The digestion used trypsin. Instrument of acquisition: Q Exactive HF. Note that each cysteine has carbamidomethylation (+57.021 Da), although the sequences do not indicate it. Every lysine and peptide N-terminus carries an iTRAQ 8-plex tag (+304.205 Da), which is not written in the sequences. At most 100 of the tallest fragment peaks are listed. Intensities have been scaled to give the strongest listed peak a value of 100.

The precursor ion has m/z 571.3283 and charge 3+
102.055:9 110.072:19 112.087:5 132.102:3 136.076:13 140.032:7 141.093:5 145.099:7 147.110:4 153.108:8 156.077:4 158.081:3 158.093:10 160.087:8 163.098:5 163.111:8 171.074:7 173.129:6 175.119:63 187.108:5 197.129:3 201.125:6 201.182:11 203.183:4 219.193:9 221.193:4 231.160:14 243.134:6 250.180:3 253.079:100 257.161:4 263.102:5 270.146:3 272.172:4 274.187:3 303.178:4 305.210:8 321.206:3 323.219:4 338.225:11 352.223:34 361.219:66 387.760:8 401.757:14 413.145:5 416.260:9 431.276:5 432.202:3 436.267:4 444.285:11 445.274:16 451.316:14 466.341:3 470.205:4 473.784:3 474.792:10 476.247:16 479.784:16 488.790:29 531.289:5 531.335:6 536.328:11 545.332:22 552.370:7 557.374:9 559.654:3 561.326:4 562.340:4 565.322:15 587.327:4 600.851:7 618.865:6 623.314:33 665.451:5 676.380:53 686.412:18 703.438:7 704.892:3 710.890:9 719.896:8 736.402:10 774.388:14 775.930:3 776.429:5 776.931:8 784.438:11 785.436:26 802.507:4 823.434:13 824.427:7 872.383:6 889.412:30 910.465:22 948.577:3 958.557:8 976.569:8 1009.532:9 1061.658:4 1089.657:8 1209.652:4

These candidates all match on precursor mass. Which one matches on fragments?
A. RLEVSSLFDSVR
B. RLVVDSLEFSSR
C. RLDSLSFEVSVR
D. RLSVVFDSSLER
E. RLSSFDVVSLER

It is A, RLEVSSLFDSVR. Per candidate, the matched b and y ions number 22 for A, 3 for B, 11 for C, 3 for D and 2 for E.

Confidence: 0.99
Annotated peaks: 361.22 (y3); 175.12 (y1); 676.38 (b9²⁺); 352.22 (b3²⁺); 623.31 (y5); 488.79 (b6²⁺); 910.47 (y8); 545.33 (b7²⁺); 686.41 (b3-NH3); 476.25 (y4); 479.78 (b6-H2O²⁺); 445.27 (b5²⁺); 565.32 (p-H2O³⁺); 401.76 (b4²⁺); 231.16 (b1²⁺); 823.43 (y7); 536.33 (b7-H2O²⁺); 158.09 (y1-NH3); 736.40 (y6); 557.37 (b2-NH3); 102.06 (imm. E); 710.89 (b10-H2O²⁺); 1009.53 (y9); 976.57 (b6); 958.56 (b6-H2O); 719.90 (b10²⁺); 305.21 (cleaved tag); 1089.66 (b7); 703.44 (b3); 618.87 (b8²⁺); 201.13 (int SL); 173.13 (int SL-CO); 243.13 (int LE); 263.10 (int FD); 112.09 (imm. R-NH3); 187.11 (int VS); 257.16 (y2-NH3); 802.51 (b4); 436.27 (b5-H2O²⁺); 1061.66 (a7); 274.19 (y2); 948.58 (a6)